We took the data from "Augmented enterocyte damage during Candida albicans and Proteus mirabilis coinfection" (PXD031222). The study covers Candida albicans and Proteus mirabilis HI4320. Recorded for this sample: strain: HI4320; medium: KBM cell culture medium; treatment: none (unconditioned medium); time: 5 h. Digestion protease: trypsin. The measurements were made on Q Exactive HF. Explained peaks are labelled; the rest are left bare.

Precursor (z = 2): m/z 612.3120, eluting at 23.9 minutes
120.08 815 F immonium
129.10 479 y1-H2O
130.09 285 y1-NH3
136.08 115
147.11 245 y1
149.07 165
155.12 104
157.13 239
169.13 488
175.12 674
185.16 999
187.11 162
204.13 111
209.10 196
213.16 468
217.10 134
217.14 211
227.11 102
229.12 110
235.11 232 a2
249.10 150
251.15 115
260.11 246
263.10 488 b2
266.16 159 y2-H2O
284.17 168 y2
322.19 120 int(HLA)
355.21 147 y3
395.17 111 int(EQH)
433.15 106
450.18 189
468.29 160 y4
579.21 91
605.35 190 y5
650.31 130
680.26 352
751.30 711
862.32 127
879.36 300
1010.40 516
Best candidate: FDVEQHLAHK
Reliability: confident, 99%
PTMs: none | Molecular formula: C55H82N16O16 | Precursor mass error: -0.0 ppm | Matched intensity: 33% | Cleavages seen: 6 of 9 | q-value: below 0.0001 | Organism: Proteus mirabilis | Order not fixed by the main ion series: F1-D2, V3-Q5